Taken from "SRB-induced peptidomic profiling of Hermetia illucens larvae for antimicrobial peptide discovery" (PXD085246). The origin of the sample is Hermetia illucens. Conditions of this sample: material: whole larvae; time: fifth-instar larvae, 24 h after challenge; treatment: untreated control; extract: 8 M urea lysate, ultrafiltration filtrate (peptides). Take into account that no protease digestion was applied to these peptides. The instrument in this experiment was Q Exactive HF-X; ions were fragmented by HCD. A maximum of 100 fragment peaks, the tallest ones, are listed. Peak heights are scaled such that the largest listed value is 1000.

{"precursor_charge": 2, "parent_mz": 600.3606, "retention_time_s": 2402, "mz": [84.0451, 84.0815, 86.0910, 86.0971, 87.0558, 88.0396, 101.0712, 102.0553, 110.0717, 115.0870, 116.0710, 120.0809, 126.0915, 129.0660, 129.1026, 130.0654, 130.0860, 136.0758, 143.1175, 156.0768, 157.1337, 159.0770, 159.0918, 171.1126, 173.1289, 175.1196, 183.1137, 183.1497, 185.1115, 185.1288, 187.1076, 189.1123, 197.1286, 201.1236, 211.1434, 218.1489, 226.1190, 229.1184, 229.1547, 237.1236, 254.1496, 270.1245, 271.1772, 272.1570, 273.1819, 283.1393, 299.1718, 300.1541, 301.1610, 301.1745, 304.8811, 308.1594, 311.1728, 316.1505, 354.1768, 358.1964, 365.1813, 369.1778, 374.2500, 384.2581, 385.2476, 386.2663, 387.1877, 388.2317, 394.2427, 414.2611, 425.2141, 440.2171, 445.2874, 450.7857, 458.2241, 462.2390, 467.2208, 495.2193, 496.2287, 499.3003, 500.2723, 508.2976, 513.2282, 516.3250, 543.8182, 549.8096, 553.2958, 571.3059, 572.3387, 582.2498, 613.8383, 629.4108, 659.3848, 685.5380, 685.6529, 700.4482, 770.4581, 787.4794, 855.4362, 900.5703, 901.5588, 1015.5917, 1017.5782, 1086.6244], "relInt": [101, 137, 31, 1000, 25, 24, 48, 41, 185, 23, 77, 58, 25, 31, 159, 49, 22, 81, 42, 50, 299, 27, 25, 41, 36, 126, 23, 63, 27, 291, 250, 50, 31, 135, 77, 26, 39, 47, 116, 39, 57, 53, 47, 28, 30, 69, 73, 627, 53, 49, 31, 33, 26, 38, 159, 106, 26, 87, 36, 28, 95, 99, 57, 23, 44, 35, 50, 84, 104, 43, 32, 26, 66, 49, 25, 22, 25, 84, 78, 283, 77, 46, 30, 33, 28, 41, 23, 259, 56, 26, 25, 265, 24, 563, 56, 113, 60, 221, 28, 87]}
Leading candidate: IADLSALAARAK
Reliability: 99%
Modifications: none
Formula: C52H94N16O16
Theoretical neutral mass: 1198.7034 Da
Error: +2.7 ppm
Share of listed intensity explained: 59%
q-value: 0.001
Source protein: ATP synthase subunit b (HERILL_LOCUS6303, A0A7R8UNR4)
Protein positions: 231-242
Protein's organism: Hermetia illucens
Residues the ladder does not order: A11-K12
Annotated peaks: y2 218.1489 | y3 374.2500 | y4 445.2874 | y5 516.3250 | y6 629.4108 | y7 700.4482 | y8 787.4794 | y8++ 394.2427 | y9 900.5703 | y9++ 450.7857 | y10 1015.5917 | y10++ 508.2976 | y11 1086.6244 | y11++ 543.8182 | b2 185.1288 | b3 300.1541 | b5 500.2723 | b6 571.3059 | y1-H2O 129.1026 | y1-NH3 130.0860 | y2-NH3 201.1236 | y5-NH3 499.3003 | y8-NH3 770.4581 | b6-H2O 553.2958 | a2 157.1337 | a3 272.1570 | int(SA) 159.0770 | int(DL) 229.1184 | int(DLS) 316.1505 | int(LSAL) 385.2476 | int(ADLS) 387.1877 | immonium K-NH3 84.0815 | immonium L/I 86.0971 | immonium D 88.0396